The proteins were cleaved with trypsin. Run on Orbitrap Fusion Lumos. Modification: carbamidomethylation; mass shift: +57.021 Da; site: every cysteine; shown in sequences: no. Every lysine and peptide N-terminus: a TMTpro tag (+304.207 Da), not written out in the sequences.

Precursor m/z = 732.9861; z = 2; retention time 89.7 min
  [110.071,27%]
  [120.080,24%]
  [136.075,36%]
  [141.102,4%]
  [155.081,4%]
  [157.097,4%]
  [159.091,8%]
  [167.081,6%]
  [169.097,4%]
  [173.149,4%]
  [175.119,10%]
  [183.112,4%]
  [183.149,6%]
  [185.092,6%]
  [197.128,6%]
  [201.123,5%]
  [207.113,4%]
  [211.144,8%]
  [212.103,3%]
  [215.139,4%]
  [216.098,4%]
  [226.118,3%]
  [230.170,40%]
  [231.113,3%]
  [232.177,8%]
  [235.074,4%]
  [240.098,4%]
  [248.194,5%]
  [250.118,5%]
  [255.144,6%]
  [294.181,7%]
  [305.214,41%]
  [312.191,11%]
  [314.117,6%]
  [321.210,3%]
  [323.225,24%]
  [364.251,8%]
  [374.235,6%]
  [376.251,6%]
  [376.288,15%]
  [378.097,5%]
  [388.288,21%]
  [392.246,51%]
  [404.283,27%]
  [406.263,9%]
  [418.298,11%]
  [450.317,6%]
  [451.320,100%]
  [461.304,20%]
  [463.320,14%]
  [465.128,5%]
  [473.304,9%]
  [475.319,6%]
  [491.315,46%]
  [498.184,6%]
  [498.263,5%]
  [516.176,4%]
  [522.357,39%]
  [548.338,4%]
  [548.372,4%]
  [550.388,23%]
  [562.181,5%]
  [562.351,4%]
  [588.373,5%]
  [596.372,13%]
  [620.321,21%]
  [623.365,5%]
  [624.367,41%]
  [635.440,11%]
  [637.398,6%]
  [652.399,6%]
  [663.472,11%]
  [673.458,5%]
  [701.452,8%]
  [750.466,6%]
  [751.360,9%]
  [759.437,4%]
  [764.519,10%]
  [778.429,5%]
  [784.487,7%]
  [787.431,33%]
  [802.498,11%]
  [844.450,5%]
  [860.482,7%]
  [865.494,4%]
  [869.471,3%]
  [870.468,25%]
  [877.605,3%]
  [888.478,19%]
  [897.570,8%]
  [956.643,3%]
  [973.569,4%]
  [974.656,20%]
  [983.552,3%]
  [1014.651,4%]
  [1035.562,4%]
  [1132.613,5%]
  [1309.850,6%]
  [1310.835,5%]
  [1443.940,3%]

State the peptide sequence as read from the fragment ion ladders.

The neutral mass calculated from the precursor m/z 732.9861 and charge 2+ is 1463.958 Da.

Stepping through the y ions from the C-terminus, beginning from water plus a proton (19.018):
y1 451.320: +432.302 = K(+304.21)
y2 550.388: +99.068 = V
y3 663.472: +113.084 = L/I
y4 764.519: +101.047 = T
y5 877.605: +113.086 = L/I
y6 974.656: +97.051 = P
End of the y ladder to MH+: 490.31 = perhaps S + V, after taking off the terminal +304.21 (order unknown)

b series, N-terminal end first, starting from the mass of a proton (1.007):
b1 392.246: +391.239 = S with the terminal +304.21
b2 491.315: +99.069 = V
b3 588.373: +97.058 = P
b4 701.452: +113.079 = L/I
b5 802.498: +101.046 = T
b7 1014.651: +212.153 = perhaps L/I + V (order unknown)
MH+ - H2O - last b ion: 432.30 = K(+304.21)

The assignment is SVPLTIVK, and calculation gives its mass as 1463.957 Da. The ladders do not distinguish L from I.

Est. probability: 0.99
Interpreted peaks: 294.18: internal PLT-H2O | 305.21: cleaved tag | 312.19: internal PLT | 364.25: a1+ | 392.25: b1+ | 451.32: y1+ | 463.32: a2+ | 473.30: b2-H2O+ | 491.32: b2+ | 550.39: y2+ | 588.37: b3+ | 663.47: y3+ | 673.46: a4+ | 701.45: b4+ | 764.52: y4+ | 784.49: b5-H2O+ | 802.50: b5+ | 877.61: y5+ | 897.57: b6-H2O+ | 956.64: y6-H2O+ | 974.66: y6+ | 1014.65: b7+